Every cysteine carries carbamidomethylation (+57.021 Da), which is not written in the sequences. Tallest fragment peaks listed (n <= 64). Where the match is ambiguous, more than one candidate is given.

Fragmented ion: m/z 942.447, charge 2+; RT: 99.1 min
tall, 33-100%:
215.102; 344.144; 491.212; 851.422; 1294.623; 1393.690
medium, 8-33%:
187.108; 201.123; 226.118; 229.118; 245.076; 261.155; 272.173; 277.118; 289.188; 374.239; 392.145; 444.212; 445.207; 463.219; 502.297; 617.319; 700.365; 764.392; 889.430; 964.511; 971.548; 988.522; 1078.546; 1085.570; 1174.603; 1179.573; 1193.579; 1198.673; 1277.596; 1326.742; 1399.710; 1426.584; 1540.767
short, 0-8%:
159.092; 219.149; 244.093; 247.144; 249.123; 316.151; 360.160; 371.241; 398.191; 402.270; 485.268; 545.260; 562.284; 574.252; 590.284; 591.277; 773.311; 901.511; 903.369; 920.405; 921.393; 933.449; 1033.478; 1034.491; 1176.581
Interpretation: VDEFVTDNLSFDQINK (secure)
Share of listed intensity explained: 70%
Backbone bonds with an ion: 13 of 15
Source protein: S-(hydroxymethyl)glutathione dehydrogenase (Adh5, A0A061ILB4)
Protein positions: 342-357
Order taken from the database: V1-D2, N15-K16
Ions assigned:
  187.108 a2
  201.123 internal VT
  215.102 b2
  219.149 internal FV-CO
  244.093 internal DQ
  245.076 internal DE
  247.144 internal FV
  249.123 internal EF-CO
  261.155 y2
  277.118 internal EF
  316.151 a3
  344.144 b3
  374.239 y3
  392.145 internal DEF
  463.219 a4
  485.268 y4-NH3
  491.212 b4
  502.297 y4
  562.284 a5
  590.284 b5
  617.319 y5
  764.392 y6
  851.422 y7
  903.369 b8-NH3
  920.405 b8
  933.449 precursor-H2O++
  964.511 y8
  1033.478 b9
  1078.546 y9
  1193.579 y10
  1277.596 y11-NH3
  1294.623 y11
  1393.690 y12
  1540.767 y13
Probable co-eluting peptide: VEMFFKDDANNDPQWSEEQLIAAK, charge 3, m/z 942.44; its peaks: b2 229.118, y3 289.188, b3 360.160, y4 402.270, y9 988.522, y10 1174.603, y12 1399.710, b12 1426.584

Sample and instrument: Taxon: Cricetulus griseus. The sample: strain: CHO-K1 (monoclonal antibody producing); material: cells; medium: SFM-II; treatment: temperature shift to 31 °C. Digestion protease: trypsin. Instrument: Orbitrap Eclipse (fragmentation by HCD).